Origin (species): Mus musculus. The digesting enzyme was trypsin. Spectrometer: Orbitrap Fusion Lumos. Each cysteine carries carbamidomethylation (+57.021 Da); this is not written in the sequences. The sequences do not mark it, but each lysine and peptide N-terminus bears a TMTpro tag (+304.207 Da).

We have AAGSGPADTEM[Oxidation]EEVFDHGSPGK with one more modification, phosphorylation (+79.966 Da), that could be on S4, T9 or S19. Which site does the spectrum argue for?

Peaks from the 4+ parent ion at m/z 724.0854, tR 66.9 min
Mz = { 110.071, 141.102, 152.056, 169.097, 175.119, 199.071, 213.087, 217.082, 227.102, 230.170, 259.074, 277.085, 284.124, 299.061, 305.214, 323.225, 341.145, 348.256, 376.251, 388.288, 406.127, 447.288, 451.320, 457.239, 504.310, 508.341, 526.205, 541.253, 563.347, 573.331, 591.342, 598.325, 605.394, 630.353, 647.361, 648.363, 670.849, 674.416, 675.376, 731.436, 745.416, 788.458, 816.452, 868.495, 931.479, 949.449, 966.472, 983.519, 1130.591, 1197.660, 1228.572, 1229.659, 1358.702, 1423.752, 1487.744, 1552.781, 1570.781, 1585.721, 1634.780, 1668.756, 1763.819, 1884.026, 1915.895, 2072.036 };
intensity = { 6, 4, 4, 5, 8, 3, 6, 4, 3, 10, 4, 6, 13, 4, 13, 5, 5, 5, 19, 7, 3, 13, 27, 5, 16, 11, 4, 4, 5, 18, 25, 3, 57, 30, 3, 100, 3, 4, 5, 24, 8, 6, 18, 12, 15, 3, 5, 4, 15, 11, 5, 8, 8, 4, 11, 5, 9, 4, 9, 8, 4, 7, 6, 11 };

The position is S19, as in AAGSGPADTEM[Oxidation]EEVFDHGS[Phospho]PGK. With the modification on S19 there is a fit to y6 at 966.472, y8 at 1228.572 and y11 at 1585.721; with it on T9 there is not. The fragment evidence, b4 at 591.342, b5 at 648.363 and b7 at 816.452, agrees with S19 but not with S4.

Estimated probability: 99%
Peak labels: y1 = 451.320; y2 = 508.341; y3 = 605.394; y6 = 966.472; y7^2 = 541.253; y8 = 1228.572; y11 = 1585.721; b1 = 376.251; b2 = 447.288; b3 = 504.310; b4 = 591.342; b5 = 648.363; b6 = 745.416; b7 = 816.452; b8 = 931.479; y4-H3PO4 = 674.416; y5-H3PO4 = 731.436; y6-H3PO4 = 868.495; y6-NH3 = 949.449; y7-H3PO4 = 983.519; y8-H3PO4 = 1130.591; y9-H3PO4 = 1229.659; y10-H3PO4 = 1358.702; y11-H3PO4 = 1487.744; y12-H3PO4 = 1634.780; y12-CH4SO = 1668.756; y13-H3PO4 = 1763.819; b4-H2O = 573.331; b5-H2O = 630.353; a1 = 348.256; a4 = 563.347; a7 = 788.458; PA-CO internal = 141.102; PA internal = 169.097; DT-H2O internal = 199.071; DT internal = 217.082; EM[Oxidation]-H2O internal = 259.074; EM[Oxidation] internal = 277.085; PAD internal = 284.124; GPAD internal = 341.145; EM[Oxidation]E internal = 406.127; imm H = 110.071; cleaved tag = 305.214